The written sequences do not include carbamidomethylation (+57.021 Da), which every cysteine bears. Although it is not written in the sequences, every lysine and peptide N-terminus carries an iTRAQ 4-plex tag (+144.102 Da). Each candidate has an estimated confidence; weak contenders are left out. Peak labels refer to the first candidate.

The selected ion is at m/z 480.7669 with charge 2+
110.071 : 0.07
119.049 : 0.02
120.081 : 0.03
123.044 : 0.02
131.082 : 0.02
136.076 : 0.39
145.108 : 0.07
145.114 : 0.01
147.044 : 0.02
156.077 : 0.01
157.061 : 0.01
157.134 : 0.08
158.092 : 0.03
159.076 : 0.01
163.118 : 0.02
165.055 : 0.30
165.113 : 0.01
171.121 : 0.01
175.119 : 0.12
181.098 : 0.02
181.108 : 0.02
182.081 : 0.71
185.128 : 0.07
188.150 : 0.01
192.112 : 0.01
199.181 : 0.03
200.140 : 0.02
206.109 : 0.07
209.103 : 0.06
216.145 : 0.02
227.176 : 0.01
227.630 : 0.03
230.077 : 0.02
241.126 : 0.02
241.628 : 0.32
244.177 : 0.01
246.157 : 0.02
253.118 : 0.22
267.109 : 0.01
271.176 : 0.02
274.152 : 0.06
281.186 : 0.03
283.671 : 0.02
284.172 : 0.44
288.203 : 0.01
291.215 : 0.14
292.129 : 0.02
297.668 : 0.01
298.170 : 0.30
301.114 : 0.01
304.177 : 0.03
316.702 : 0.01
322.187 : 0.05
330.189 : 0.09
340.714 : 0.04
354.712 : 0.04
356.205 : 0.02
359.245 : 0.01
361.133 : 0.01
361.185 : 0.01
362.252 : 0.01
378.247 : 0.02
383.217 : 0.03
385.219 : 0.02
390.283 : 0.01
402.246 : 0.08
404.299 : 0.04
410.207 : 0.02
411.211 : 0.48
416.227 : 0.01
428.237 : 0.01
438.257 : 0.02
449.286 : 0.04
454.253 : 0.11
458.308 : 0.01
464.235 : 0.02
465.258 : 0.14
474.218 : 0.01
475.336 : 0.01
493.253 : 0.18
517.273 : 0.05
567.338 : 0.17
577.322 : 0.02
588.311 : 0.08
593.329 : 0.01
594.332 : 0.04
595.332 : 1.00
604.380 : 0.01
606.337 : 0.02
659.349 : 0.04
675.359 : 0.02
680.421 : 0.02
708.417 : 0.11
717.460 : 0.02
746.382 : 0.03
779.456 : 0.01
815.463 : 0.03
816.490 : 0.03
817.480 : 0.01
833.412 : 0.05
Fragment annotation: y_1 (182.08) | y_2 (253.12) | b_1 (274.15) | b_2 (411.21) | b_4 (595.33) | b_4(2+) (298.17) | b_5 (708.42) | b_5(2+) (354.71) | b_6 (779.46) | b_3-18 (464.24) | b_4-18 (577.32) | a_1 (246.16) | a_2 (383.22) | a_3 (454.25) | a_4 (567.34) | a_5 (680.42) | internal-AL-28 (157.13) | internal-HA-28 (181.11) | internal-AL (185.13) | internal-LL-28 (199.18) | internal-HA (209.10) | internal-LL (227.18) | internal-HAL (322.19) | Imm-H (110.07) | Imm-Y (136.08) | intact tag (145.11)
Peptide candidates:
- EHALLAY (0.80)

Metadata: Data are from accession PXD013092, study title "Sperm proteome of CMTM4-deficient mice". The sample was obtained from Mus musculus. Recorded for this sample: material: sperm; itraq mix: Cmtm4 knockout and wild type. Proteolytic enzyme: trypsin. The instrument used was Q Exactive.